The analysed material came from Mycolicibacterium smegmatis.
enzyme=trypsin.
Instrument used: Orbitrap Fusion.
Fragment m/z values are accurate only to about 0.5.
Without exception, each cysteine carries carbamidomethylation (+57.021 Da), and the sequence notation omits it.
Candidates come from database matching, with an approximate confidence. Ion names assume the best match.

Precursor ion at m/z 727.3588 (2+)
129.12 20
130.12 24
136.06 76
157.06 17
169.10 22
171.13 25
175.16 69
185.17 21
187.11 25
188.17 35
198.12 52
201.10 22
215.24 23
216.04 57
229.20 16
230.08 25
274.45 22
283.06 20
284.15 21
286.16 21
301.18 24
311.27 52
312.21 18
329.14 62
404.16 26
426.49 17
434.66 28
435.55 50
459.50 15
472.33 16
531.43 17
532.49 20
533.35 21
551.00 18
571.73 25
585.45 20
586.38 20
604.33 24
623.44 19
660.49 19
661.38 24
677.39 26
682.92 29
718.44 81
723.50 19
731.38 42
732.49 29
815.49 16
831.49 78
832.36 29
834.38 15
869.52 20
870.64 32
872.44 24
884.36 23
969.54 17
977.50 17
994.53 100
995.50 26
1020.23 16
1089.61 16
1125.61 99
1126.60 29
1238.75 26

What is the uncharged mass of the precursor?
Take the m/z, subtract 1.00728, multiply what remains by 2, and you get 1452.703 Da.

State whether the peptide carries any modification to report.
None to report.

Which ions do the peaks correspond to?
{"175.16": "y1", "404.16": "y3", "533.35": "y4", "604.33": "y5", "831.49": "y7", "994.53": "y8", "1125.61": "y9", "1238.75": "y10", "216.04": "b2", "329.14": "b3", "623.44": "b5", "157.06": "y1-H2O", "286.16": "y2-NH3", "977.50": "y8-NH3", "198.12": "b2-H2O", "311.27": "b3-H2O", "188.17": "a2", "301.18": "a3", "136.06": "immonium Y", "995.50": "y8 isotope", "1126.60": "y9 isotope"}

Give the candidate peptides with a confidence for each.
{"NTLMYLNAETQR": "very high, 99%"}

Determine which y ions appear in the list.
y1, y3, y4, y5, y7, y8, y9 and y10.

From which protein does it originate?
protein-glutamate O-methyltransferase (MSMEI_5400, I7GED7), residues 250 to 261; the same sequence is also encoded elsewhere (other genes: 1).